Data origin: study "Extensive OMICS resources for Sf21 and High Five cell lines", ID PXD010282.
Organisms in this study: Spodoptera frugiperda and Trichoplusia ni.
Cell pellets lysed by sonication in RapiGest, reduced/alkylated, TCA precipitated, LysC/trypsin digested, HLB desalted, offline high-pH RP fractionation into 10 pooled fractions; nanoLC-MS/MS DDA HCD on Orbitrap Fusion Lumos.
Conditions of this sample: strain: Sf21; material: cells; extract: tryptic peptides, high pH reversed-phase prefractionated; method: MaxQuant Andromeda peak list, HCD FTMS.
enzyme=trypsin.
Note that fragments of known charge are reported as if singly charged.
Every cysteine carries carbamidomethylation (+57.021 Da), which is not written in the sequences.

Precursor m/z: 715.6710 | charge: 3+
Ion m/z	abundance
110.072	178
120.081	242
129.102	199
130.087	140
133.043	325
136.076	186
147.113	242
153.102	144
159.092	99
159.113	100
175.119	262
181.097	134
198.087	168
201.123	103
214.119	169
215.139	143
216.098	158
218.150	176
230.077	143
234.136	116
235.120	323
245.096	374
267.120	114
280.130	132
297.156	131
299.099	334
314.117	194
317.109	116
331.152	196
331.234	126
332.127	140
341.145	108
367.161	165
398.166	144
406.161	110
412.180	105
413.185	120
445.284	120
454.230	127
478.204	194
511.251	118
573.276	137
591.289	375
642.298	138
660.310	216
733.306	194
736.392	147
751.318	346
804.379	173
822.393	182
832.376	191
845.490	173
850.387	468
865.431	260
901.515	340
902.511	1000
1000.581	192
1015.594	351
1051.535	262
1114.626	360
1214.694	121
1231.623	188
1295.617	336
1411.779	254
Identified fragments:
- 147.113: y1 +K
- 218.150: y2 +A
- 331.234: y3 +L
- 736.392: y6 +FEE
- 865.431: y7 +E
- 1051.535: y9 +SV
- 1295.617: y11 +PM(ox)
- 235.120: b2 +HP
- 478.204: b4 +NE
- 591.289: b5 +I
- 751.318: b6 +C
- 850.387: b7 +V
- 129.102: y1-H2O
- 130.087: y1-NH3
- 201.123: y2-NH3
- 1231.623: y11-CH4SO
- 331.152: b3-H2O
- 573.276: b5-H2O
- 733.306: b6-H2O
- 367.161: b6-H2O²⁺
- 832.376: b7-H2O
- 822.393: a7
- 314.117: int(PM(ox)S-H2O)
- 332.127: int(PM(ox)S)
- 341.145: int(PNE)
- 406.161: int(EFE)
- 454.230: int(PNEI)
- 110.072: immonium H
- 120.081: immonium F
- 133.043: immonium C(cam)
Matches:
#1 HPNEICVPM(ox)SVEFEELAK	55%
#2 HPNEICVPM(ox)SVEFEEIAK	40%